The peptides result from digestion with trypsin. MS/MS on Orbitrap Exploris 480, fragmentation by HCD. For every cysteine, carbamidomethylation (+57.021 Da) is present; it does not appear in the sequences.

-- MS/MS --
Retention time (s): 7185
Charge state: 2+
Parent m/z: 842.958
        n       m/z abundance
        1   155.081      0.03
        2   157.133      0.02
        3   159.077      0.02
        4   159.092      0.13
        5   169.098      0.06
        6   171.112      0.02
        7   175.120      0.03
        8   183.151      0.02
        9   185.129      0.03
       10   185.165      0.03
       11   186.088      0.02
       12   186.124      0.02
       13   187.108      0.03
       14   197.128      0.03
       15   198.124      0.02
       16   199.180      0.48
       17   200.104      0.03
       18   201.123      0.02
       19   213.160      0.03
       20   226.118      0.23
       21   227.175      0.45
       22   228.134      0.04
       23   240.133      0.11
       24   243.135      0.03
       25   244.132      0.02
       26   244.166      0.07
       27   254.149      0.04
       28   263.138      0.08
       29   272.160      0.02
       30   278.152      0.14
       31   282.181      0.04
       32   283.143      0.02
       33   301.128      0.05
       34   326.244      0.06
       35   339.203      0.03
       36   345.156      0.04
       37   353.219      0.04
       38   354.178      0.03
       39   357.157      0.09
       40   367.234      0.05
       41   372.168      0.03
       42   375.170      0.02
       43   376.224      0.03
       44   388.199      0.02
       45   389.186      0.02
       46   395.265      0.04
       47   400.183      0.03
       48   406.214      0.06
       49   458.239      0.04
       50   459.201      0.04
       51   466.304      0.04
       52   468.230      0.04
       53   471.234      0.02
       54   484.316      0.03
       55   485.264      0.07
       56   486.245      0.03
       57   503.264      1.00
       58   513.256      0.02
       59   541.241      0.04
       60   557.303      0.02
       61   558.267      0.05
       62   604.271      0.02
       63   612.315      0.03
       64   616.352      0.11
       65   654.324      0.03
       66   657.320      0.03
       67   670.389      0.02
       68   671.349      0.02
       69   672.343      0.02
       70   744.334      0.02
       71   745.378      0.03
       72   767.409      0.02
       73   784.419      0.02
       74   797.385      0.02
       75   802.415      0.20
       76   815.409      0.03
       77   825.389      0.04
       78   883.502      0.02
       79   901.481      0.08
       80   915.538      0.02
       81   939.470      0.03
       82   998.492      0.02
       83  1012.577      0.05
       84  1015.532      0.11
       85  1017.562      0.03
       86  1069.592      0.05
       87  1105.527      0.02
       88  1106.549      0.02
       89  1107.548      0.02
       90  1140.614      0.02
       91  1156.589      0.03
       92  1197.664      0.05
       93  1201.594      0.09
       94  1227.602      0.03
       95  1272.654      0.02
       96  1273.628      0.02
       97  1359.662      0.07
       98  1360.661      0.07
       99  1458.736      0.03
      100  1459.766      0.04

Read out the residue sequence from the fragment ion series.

The precursor, m/z 842.958 with charge state 2+, has neutral mass 1683.901 Da.

y ions read from the C-terminal end; the starting point is water plus a proton (19.018):
y2 278.152: +259.134 = tentatively K + M, order unknown
y3 406.214: +128.062 = Q
y4 503.264: +97.050 = P
y5 616.352: +113.088 = L/I
y6 745.378: +129.026 = E
y7 802.415: +57.037 = G
y8 901.481: +99.066 = V
y9 1015.532: +114.051 = N
y10 1201.594: +186.062 = W
y12 1359.662: +158.068 = tentatively A + S, or G + T, order unknown
y13 1458.736: +99.074 = V
The last y ion falls 226.17 short of MH+, which corresponds to a gap consistent with L/I + L/I

b ions in order from the N-terminus, measured from a proton (1.007):
b2 227.175: +226.168 = a gap consistent with L/I + L/I
b3 326.244: +99.069 = V
b5 484.316: +158.072 = tentatively A + S, or G + T, order unknown
b6 670.389: +186.073 = W
b8 883.502: +213.113 = tentatively G + R, or N + V, order unknown

The steps fix [226.168 Da]V[158.072 Da]WNVGELPQ[259.134 Da], where a mass stands for residues that they leave open. Any L could be I.

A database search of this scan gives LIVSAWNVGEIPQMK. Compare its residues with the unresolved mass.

LI accounts for the 226.168 gap (calc. 226.168).
SA accounts for the 158.072 gap (calc. 158.069).
MK accounts for the 259.134 gap (calc. 259.135).
Total: 1683.902 Da calculated, 1683.901 Da from the precursor.

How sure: very high, 99%
Fragment matches: 159.077 = int SA, 159.092 = imm W, 169.098 = int VS-H2O, 185.165 = int IV-CO, 187.108 = int VS, 198.124 = int PQ-CO, 199.180 = a2+, 213.160 = int IV, 226.118 = int PQ, 227.175 = b2+, 243.135 = int EI, 278.152 = y2+, 301.128 = int WN, 326.244 = b3+, 339.203 = int IPQ, 345.156 = int SAW, 357.157 = int PQM, 372.168 = int AWN, 388.199 = y3-H2O+, 389.186 = y3-NH3+, 395.265 = b4-H2O+, 400.183 = int NVGE, 406.214 = y3+, 459.201 = int SAWN, 466.304 = b5-H2O+, 471.234 = int AWNV, 484.316 = b5+, 486.245 = y4-NH3+, 503.264 = y4+, 616.352 = y5+, 670.389 = b6+, 745.378 = y6+, 767.409 = b7-NH3+, 802.415 = y7+, 883.502 = b8+, 901.481 = y8+, 998.492 = y9-NH3+, 1015.532 = y9+, 1201.594 = y10+, 1272.654 = y11+, 1359.662 = y12+, 1360.661 = y12+ 13C, 1458.736 = y13+